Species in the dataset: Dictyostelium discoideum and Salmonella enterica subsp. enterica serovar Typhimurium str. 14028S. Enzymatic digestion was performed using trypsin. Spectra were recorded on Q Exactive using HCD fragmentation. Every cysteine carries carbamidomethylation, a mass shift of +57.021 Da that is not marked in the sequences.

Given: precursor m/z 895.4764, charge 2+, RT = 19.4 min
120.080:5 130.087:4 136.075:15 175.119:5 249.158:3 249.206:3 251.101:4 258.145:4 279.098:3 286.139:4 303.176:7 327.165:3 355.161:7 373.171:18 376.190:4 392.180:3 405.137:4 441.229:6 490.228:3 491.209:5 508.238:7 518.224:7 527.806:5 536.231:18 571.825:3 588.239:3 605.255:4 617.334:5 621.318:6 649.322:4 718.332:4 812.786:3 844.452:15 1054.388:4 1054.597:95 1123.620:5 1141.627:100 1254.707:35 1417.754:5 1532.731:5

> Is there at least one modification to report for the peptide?
No modification to report.

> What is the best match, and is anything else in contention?
SGLDYLSPINLNSIQR (confidence 0.99)

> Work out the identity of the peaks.
136.075 -> immonium Y | 175.119 -> y1 | 251.101 -> int. DY-CO | 258.145 -> b3 | 279.098 -> int. DY | 286.139 -> int. GLD | 303.176 -> y2 | 355.161 -> b4-H2O | 373.171 -> b4 | 392.180 -> int. LDY | 508.238 -> a5 | 518.224 -> b5-H2O | 527.806 -> y9 2+ | 536.231 -> b5 | 617.334 -> y5 | 621.318 -> a6 | 649.322 -> b6 | 718.332 -> b7-H2O | 844.452 -> y7 | 1054.597 -> y9 | 1123.620 -> y10-H2O | 1141.627 -> y10 | 1254.707 -> y11 | 1417.754 -> y12

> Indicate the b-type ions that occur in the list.
b3, b4, b5 and b6.